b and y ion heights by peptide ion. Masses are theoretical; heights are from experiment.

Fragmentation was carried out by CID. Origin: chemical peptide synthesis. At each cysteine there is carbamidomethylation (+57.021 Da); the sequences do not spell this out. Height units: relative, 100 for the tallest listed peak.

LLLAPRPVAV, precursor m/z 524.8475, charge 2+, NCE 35
[189.123, 2] "y2"
[227.175, 32] "b2"
[319.703, 5] "y6 2+"
[340.259, 24] "b3"
[385.245, 3] "y4"
[411.297, 60] "b4"
[411.763, 8] "y8 2+"
[430.789, 1] "b8 2+"
[466.308, 11] "b9 2+"
[468.305, 2] "y9 2+"
[541.346, 1] "y5"
[638.398, 100] "y6"
[664.450, 3] "b6"
[709.436, 35] "y7"
[822.520, 67] "y8"
[860.572, 5] "b8"
[931.609, 3] "b9"

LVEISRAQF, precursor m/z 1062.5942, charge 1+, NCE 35
[342.202, 6] "b3"
[455.286, 3] "b4"
[521.283, 5] "y4"
[542.318, 1] "b5"
[608.315, 5] "y5"
[698.420, 57] "b6"
[721.399, 100] "y6"
[769.457, 21] "b7"
[850.442, 5] "y7"
[897.515, 57] "b8"
[949.510, 5] "y8"

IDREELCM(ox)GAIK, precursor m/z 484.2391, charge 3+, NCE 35
[147.113, 6] "y1"
[229.118, 5] "b2"
[257.635, 2] "b4 2+"
[260.197, 6] "y2"
[268.149, 3] "y5 2+"
[322.156, 7] "b5 2+"
[331.234, 3] "y3"
[348.164, 22] "y6 2+"
[378.698, 23] "b6 2+"
[385.219, 5] "b3"
[388.255, 27] "y4"
[404.706, 23] "y7 2+"
[458.713, 18] "b7 2+"
[469.228, 2] "y8 2+"
[514.262, 5] "b4"
[532.231, 10] "b8 2+"
[535.291, 49] "y5"
[560.742, 4] "b9 2+"
[596.260, 28] "b10 2+"
[611.800, 35] "y10 2+"
[643.305, 48] "b5"
[652.802, 21] "b11 2+"
[669.313, 100] "y11 2+"
[695.321, 68] "y6"
[756.389, 20] "b6"
[808.406, 7] "y7"
[916.419, 3] "b7"
[1191.513, 3] "b10"

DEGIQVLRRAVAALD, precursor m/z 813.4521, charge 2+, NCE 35
[302.098, 1] "b3"
[534.301, 2] "b9 2+"
[569.820, 1] "b10 2+"
[619.354, 3] "b11 2+"
[654.873, 3] "b12 2+"
[690.391, 13] "b13 2+"
[691.417, 32] "y13 2+"
[715.410, 2] "y7"
[746.933, 36] "b14 2+"
[755.939, 100] "y14 2+"
[911.495, 1] "b8"

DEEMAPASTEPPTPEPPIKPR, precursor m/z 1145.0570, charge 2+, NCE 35
[374.119, 2] "b3"
[400.267, 2] "y3"
[505.160, 2] "b4"
[576.197, 3] "b5"
[610.404, 1] "y5"
[614.856, 12] "y11 2+"
[707.456, 41] "y6"
[744.287, 1] "b7"
[773.417, 2] "y14 2+"
[831.319, 2] "b8"
[857.462, 34] "y16 2+"
[892.981, 8] "y17 2+"
[933.552, 17] "y8"
[958.501, 12] "y18 2+"
[1023.022, 12] "y19 2+"
[1034.599, 2] "y9"
[1061.409, 6] "b10"
[1087.544, 40] "y20 2+"
[1131.652, 5] "y10"
[1228.705, 100] "y11"
[1356.562, 2] "b13"
[1357.747, 10] "y12"
[1458.795, 7] "y13"
[1545.827, 6] "y14"
[1582.658, 5] "b15"
[1616.864, 2] "y15"
[1713.917, 21] "y16"
[1784.954, 1] "y17"

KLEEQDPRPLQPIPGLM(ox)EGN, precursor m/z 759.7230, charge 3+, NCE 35
[466.160, 1] "y4"
[603.828, 3] "b10 2+"
[667.857, 17] "b11 2+"
[716.383, 22] "b12 2+"
[733.319, 35] "y7"
[743.357, 11] "b6"
[772.925, 100] "b13 2+"
[821.452, 2] "b14 2+"
[846.403, 1] "y8"
[849.962, 1] "b15 2+"
[906.504, 10] "b16 2+"
[943.455, 5] "y9"
[980.022, 12] "b17 2+"
[1044.543, 3] "b18 2+"
[1073.054, 4] "b19 2+"

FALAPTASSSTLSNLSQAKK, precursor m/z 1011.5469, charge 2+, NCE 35
[332.197, 3] "b3"
[403.234, 5] "b4"
[474.303, 3] "y4"
[500.287, 2] "b5"
[561.336, 7] "y5"
[588.833, 1] "y11 2+"
[601.334, 2] "b6"
[632.349, 2] "y12 2+"
[672.372, 4] "b7"
[674.420, 4] "y6"
[675.865, 3] "y13 2+"
[711.383, 4] "y14 2+"
[759.404, 4] "b8"
[761.907, 1] "y15 2+"
[788.462, 7] "y7"
[810.434, 100] "y16 2+"
[846.436, 36] "b9"
[875.495, 19] "y8"
[902.494, 18] "y18 2+"
[933.468, 3] "b10"
[938.013, 9] "y19 2+"
[988.579, 10] "y9"
[1034.515, 2] "b11"
[1089.626, 6] "y10"
[1147.599, 4] "b12"
[1176.658, 9] "y11"
[1234.631, 2] "b13"
[1263.690, 11] "y12"
[1350.722, 20] "y13"
[1421.759, 7] "y14"
[1461.758, 3] "b15"
[1522.807, 4] "y15"
[1548.790, 2] "b16"
[1619.860, 43] "y16"
[1676.849, 1] "b17"
[1690.897, 2] "y17"
[1747.886, 2] "b18"

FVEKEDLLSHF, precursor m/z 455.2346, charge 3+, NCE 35
[166.086, 2] "y1"
[247.144, 21] "b2"
[252.134, 5] "y4 2+"
[303.145, 4] "y2"
[308.676, 6] "y5 2+"
[374.679, 8] "b6 2+"
[376.187, 4] "b3"
[390.177, 27] "y3"
[431.221, 15] "b7 2+"
[487.763, 4] "b8 2+"
[494.759, 6] "y8 2+"
[503.261, 31] "y4"
[504.282, 8] "b4"
[559.280, 100] "y9 2+"
[599.809, 9] "b10 2+"
[608.814, 20] "y10 2+"
[616.345, 6] "y5"
[633.324, 5] "b5"
[731.372, 2] "y6"
[748.351, 6] "b6"
[860.415, 1] "y7"
[861.435, 9] "b7"